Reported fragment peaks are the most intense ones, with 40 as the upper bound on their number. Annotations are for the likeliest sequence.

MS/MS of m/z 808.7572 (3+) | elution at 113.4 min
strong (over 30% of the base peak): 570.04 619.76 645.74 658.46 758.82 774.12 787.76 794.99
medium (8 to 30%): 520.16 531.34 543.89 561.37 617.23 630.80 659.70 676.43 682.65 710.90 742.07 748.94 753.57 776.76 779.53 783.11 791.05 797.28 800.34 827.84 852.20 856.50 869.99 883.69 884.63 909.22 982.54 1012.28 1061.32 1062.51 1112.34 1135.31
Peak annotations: y9 (1061.32), y9^2 (531.34), y11^2 +PM (645.74), y13^2 +PE (758.82), b8 (852.20), b9 +G (909.22), b11 +PE (1135.31), b15^2 (774.12), b19^2 (1012.28)
Best match: [TMT6plex]-AGPAAGPTGPEPMPSYAQLVQR - speculative, 30%

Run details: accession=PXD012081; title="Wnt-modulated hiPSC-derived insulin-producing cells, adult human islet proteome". The analysed material came from Homo sapiens. Sample details: run type: fraction series; material: hiPSC-derived pancreatic endocrine cells and adult pancreatic islets (mixed in TMT pool); extract: basic pH reversed-phase peptide fraction. For digestion, trypsin was used. Setup: Orbitrap Fusion, CID. Fragment tolerance: 0.5 m/z.